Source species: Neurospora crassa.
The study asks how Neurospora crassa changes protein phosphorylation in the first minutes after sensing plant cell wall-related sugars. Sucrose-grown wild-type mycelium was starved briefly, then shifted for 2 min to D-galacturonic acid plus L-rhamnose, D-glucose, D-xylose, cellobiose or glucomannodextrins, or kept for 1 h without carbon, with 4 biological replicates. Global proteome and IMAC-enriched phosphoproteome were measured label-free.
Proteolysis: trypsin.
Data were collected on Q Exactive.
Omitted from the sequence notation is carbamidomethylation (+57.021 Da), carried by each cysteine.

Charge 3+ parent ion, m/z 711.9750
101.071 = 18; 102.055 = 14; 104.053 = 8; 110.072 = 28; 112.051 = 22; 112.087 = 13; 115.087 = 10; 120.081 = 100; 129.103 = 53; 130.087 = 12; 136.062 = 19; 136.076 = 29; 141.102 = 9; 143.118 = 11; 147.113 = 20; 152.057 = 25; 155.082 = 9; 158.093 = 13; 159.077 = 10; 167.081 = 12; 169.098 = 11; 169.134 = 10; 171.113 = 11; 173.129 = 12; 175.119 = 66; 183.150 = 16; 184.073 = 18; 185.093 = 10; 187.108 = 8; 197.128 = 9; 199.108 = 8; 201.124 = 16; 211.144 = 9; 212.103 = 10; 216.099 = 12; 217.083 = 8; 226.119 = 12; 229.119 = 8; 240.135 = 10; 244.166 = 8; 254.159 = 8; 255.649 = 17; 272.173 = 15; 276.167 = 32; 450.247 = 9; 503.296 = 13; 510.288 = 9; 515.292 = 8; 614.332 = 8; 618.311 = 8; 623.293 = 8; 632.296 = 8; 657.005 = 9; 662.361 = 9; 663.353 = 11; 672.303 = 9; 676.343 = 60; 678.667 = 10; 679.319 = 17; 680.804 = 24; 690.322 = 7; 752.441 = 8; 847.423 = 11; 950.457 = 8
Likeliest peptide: RRNT(ph)GGNQYTDDPEFQR
Conf.: 80%
Other possibilities: RRNTGGNQYT(ph)DDPEFQR [10%]
From protein: Syntaxin (NCU06777, Q1K8Z3) | Residues: 14-30 | Protein's organism: Neurospora crassa | Measured neutral mass: 2132.903 Da
Fragment ions (top candidate):
101.071 = 18 "imm(Q)"; 102.055 = 14 "imm(E)"; 104.053 = 8 "unassigned"; 110.072 = 28 "unassigned"; 112.051 = 22 "unassigned"; 112.087 = 13 "imm(R-NH3)"; 115.087 = 10 "unassigned"; 120.081 = 100 "imm(F)"; 129.103 = 53 "unassigned"; 130.087 = 12 "unassigned"; 136.062 = 19 "unassigned"; 136.076 = 29 "imm(Y)"; 141.102 = 9 "unassigned"; 143.118 = 11 "unassigned"; 147.113 = 20 "unassigned"; 152.057 = 25 "unassigned"; 155.082 = 9 "unassigned"; 158.093 = 13 "y1-NH3+"; 159.077 = 10 "unassigned"; 167.081 = 12 "unassigned"; 169.098 = 11 "unassigned"; 169.134 = 10 "unassigned"; 171.113 = 11 "unassigned"; 173.129 = 12 "unassigned"; 175.119 = 66 "y1+"; 183.150 = 16 "unassigned"; 184.073 = 18 "unassigned"; 185.093 = 10 "unassigned"; 187.108 = 8 "unassigned"; 197.128 = 9 "unassigned"; 199.108 = 8 "unassigned"; 201.124 = 16 "unassigned"; 211.144 = 9 "unassigned"; 212.103 = 10 "unassigned"; 216.099 = 12 "unassigned"; 217.083 = 8 "unassigned"; 226.119 = 12 "unassigned"; 229.119 = 8 "unassigned"; 240.135 = 10 "unassigned"; 244.166 = 8 "unassigned"; 254.159 = 8 "unassigned"; 255.649 = 17 "b4-H3PO4++"; 272.173 = 15 "unassigned"; 276.167 = 32 "unassigned"; 450.247 = 9 "y3+"; 503.296 = 13 "unassigned"; 510.288 = 9 "b4-H3PO4+"; 515.292 = 8 "unassigned"; 614.332 = 8 "unassigned"; 618.311 = 8 "unassigned"; 623.293 = 8 "b11-H3PO4++"; 632.296 = 8 "unassigned"; 657.005 = 9 "unassigned"; 662.361 = 9 "unassigned"; 663.353 = 11 "unassigned"; 672.303 = 9 "unassigned"; 676.343 = 60 "y5+"; 678.667 = 10 "unassigned"; 679.319 = 17 "parent-H3PO4+++"; 680.804 = 24 "b12-H3PO4++"; 690.322 = 7 "unassigned"; 752.441 = 8 "unassigned"; 847.423 = 11 "unassigned"; 950.457 = 8 "unassigned"